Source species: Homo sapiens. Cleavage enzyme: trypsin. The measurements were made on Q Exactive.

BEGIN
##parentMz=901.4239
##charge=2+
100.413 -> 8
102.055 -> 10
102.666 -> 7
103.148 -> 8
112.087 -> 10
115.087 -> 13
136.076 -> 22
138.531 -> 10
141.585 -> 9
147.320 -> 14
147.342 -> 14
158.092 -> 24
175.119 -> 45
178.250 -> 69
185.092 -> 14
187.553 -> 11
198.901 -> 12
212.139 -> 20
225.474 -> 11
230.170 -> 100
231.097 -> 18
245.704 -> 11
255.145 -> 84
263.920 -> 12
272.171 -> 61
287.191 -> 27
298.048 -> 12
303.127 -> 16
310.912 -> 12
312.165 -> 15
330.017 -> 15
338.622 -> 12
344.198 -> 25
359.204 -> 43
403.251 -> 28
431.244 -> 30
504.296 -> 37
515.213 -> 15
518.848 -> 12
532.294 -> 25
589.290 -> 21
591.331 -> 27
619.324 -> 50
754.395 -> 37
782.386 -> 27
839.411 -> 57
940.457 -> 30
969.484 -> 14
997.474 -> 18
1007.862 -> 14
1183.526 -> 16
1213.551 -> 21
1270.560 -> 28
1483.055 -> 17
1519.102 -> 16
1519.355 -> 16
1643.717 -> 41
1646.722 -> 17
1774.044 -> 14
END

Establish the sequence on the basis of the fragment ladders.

Precursor m/z = 901.4239, charge = 2+, neutral mass = 1800.833 Da.

For the y series, read from the C-terminus and start from water plus a proton (19.018):
y1 175.119: +156.101 = R
y2 272.171: +97.052 = P
y3 359.204: +87.033 = S
y5 589.290: +230.086 = possibly E + T
y(n) 1183.526: +594.236 = residues left unassigned
y(n) 1270.560: +87.034 = S
Spacing between the final y ion and MH+: 531.28 = residues left unassigned

From the N-terminus, the b series, with one proton (1.007) as its origin:
b1 287.191: +286.184 = G with the terminal +229.16
b3 431.244: +144.053 = possibly G + S
b4 532.294: +101.050 = T
b5 619.324: +87.030 = S
b6 782.386: +163.062 = Y
b7 839.411: +57.025 = G
b8 940.457: +101.046 = T
b9 997.474: +57.017 = G
b11 1213.551: +216.077 = possibly D + T, or E + S

These steps get as far as [TMT6plex]-G(144.053 Da)TSYGTG(216.077 Da)(230.086 Da)SPR, leaving the gaps open.

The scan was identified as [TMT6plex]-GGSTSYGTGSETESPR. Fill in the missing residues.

GS accounts for the 144.053 gap (calc. 144.053).
SE accounts for the 216.077 gap (calc. 216.075).
TE accounts for the 230.086 gap (calc. 230.090).
Whole peptide: calculated 1800.833 Da, measured 1800.833.

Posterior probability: 0.99
Assigned peaks:
mz,ion
102.06,imm E
112.09,imm R-NH3
136.08,imm Y
158.09,y1-NH3
175.12,y1
185.09,internal-SP
230.17,cleaved tag
231.10,internal-ET
255.15,y2-NH3
272.17,y2
287.19,b1
303.13,internal-GTGS
359.20,y3
403.25,a3
431.24,b3
504.30,a4
532.29,b4
589.29,y5
591.33,a5
619.32,b5
754.40,a6
782.39,b6
839.41,b7
940.46,b8
969.48,a9
997.47,b9
1183.53,y11
1213.55,b11
1270.56,y12